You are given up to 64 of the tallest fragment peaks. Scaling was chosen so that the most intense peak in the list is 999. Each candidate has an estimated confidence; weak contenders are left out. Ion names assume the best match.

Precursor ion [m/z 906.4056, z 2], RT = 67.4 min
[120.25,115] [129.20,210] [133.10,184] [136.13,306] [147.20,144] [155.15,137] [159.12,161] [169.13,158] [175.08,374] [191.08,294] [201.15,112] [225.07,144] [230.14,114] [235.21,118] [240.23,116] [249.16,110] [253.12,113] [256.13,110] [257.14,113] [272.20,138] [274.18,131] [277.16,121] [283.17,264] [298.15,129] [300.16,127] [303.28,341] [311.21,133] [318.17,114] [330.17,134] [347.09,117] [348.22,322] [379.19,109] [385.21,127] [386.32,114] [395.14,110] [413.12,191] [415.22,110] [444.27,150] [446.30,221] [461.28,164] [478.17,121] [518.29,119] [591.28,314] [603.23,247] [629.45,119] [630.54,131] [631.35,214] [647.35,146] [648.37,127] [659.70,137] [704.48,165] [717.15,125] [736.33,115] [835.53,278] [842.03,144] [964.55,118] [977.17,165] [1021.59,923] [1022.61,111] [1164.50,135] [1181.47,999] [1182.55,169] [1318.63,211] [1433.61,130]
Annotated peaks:
175.08	y1 +R
274.18	y2 +V
444.27	y4 +GL
591.28	y5 +F
704.48	y6 +L
835.53	y7 +M
964.55	y8 +E
1021.59	y9 +G
1181.47	y10 +C(+57.02)
1318.63	y11 +H
1433.61	y12 +D
379.19	b3 +AFC(+57.02)
631.35	b5 +DH
977.17	b8 +C(+57.02)GE
256.13	y2-H2O
257.14	y2-NH3
1164.50	y10-NH3
201.15	b2-H2O
191.08	a2
603.23	a5
120.25	imm F
1022.61	y9 iso1
1182.55	y10 iso1
Interpretation: AFC(+57.02)DHC(+57.02)GEMLFGLVR (0.99)
Mods: carbamidomethylation on C3 and carbamidomethylation on C6
Elemental formula: C78H118N22O22S3
Bond coverage: 11 of 14
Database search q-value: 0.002
Protein match: Serine/threonine-protein kinase D2 (PRKD2, Q9BZL6)
Species: Homo sapiens
Specificity: one end was not made by the enzyme
Residues the ladder does not order: A1-C3, G12-L13

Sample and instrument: Sample source (organism): Homo sapiens. Proteomic profiling of nine commonly used hepatocellular carcinoma cell lines, with each cell line's digest fractionated by high-pH reversed-phase chromatography into six fractions and analysed by data-dependent LC-MS/MS. The aim is a proteome overview of the cell lines and a spectral library for DIA quantification. The runs here are the six fractions of one replicate of the HCCLM3 cell line. Experimental condition: run type: fraction series; strain: HCCLM3; material: cultured cells; health: hepatocellular carcinoma; medium: DMEM with 10% fetal bovine serum; extract: whole-cell lysate tryptic peptides, high-pH reversed-phase fractionated; fraction: 6. The enzyme used for digestion was trypsin. The fragmentation method was HCD, and the measurements were made on Q Exactive HF. Fragment m/z values are accurate only to about 0.5.